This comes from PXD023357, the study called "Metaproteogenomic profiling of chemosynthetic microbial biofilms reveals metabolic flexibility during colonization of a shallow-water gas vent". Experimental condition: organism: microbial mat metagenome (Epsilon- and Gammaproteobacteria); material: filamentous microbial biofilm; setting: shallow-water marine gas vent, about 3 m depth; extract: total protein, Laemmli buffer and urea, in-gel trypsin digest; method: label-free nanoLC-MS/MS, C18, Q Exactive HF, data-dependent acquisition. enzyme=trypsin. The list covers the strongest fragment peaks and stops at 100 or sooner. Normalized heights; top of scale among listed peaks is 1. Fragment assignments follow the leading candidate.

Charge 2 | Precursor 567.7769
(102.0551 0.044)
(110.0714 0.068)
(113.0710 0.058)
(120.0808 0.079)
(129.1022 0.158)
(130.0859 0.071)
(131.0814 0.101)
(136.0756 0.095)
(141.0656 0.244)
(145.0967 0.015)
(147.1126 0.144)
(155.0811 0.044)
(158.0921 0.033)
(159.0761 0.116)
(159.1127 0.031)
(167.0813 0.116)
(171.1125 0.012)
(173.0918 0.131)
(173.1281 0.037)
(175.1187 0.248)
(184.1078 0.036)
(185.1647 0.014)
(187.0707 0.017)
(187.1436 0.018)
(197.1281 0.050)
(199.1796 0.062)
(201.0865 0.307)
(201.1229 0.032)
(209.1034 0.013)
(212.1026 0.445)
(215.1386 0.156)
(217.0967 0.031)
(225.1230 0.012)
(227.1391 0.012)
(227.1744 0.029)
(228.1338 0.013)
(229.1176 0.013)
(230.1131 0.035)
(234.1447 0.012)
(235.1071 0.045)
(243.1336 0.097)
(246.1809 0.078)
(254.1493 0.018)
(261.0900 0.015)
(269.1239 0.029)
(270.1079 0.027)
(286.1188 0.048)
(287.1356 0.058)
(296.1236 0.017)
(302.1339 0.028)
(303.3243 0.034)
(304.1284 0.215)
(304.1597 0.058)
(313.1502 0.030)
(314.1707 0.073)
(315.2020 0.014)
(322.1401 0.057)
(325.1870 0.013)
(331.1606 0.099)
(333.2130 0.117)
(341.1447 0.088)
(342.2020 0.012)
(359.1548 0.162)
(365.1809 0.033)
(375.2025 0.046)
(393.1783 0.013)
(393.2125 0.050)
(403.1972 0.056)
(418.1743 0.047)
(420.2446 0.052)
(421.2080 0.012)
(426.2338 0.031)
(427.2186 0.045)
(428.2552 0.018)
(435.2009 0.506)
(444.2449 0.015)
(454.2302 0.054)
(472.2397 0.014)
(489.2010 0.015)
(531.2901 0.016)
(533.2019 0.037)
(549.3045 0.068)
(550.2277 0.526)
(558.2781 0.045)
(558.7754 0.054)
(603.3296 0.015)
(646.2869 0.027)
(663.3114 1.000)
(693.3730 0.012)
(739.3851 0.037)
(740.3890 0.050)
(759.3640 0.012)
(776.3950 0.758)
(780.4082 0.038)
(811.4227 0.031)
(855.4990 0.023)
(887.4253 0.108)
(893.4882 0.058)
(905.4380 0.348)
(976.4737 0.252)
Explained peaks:
y1 +R: 175.12
y2 +E: 304.16
y3 +M: 435.20
y4 +D: 550.23
y5 +I: 663.31
y6 +I: 776.40
y7 +E: 905.44
y8 +A: 976.47
b2 +GT: 159.08
b3 +A: 230.11
b4 +E: 359.15
b5 +I: 472.24
y1-17: 158.09
y2-17: 287.14
y3-17: 418.17
y4-17: 533.20
y5-17: 646.29
y6-17: 759.36
y7-18: 887.43
b2-18: 141.07
b3-18: 212.10
b4-18: 341.14
b5-18: 454.23
a2: 131.08
a4: 331.16
a5: 444.24
precursor-18^2: 558.78
internal TA-28: 145.10
internal TA-18: 155.08
internal TA: 173.09
internal II-28: 199.18
internal AE: 201.09
internal ID-28: 201.12
internal EI-28: 215.14
internal EI-18: 225.12
internal II: 227.17
internal ID: 229.12
internal EI: 243.13
internal ME: 261.09
internal TAE: 302.13
internal AEI: 314.17
internal IID: 342.20
internal IDME: 489.20
imm(E): 102.06
First choice: GTAEIIDMER, very high, 99%
Modifications: none | Measured neutral mass: 1133.539 Da | Stretches of unproven order: G1-T2